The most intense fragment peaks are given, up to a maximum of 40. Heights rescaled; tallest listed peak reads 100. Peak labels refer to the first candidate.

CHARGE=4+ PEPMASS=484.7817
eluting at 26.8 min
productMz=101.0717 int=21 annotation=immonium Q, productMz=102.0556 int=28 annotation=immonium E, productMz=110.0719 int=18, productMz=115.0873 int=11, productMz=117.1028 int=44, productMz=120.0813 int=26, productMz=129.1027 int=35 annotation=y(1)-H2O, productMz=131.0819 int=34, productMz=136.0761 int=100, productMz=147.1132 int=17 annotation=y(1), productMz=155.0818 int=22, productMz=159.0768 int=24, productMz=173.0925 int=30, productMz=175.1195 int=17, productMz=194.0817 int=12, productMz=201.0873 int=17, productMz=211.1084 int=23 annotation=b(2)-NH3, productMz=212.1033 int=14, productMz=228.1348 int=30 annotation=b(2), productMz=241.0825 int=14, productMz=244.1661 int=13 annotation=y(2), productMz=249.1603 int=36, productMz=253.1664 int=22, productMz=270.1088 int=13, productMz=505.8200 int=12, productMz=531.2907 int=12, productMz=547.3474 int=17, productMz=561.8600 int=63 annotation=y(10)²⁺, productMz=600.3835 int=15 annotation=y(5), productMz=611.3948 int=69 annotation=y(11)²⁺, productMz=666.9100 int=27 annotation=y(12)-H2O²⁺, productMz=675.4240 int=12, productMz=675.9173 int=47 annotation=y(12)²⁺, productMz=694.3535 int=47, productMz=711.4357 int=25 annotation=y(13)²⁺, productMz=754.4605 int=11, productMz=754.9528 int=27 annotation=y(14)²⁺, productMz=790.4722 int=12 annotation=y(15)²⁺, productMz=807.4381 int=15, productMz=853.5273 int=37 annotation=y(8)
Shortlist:
1. VQEASAQ(+0.98)VLRPGVSLRPK [very likely, 95%]
Formula: C84H146N26O26 | Calculated mass: 1935.0902 Da | Precursor mass error: +3.9 ppm | Protein match: Alpha-1-B glycoprotein (A1BG, F6VJR6) | Location: 217-234 | Organism: Equus caballus | Precursor neutral mass: 1935.098 Da | Residues whose order the peaks leave open: V1-Q2, L9-R10, P11-V13, S14-R16

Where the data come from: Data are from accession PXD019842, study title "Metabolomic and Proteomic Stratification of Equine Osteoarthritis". Sample organism: Equus caballus. Sample details: material: synovial fluid; extract: native (no depletion). Digestion protease: trypsin. Source instrument: Q Exactive.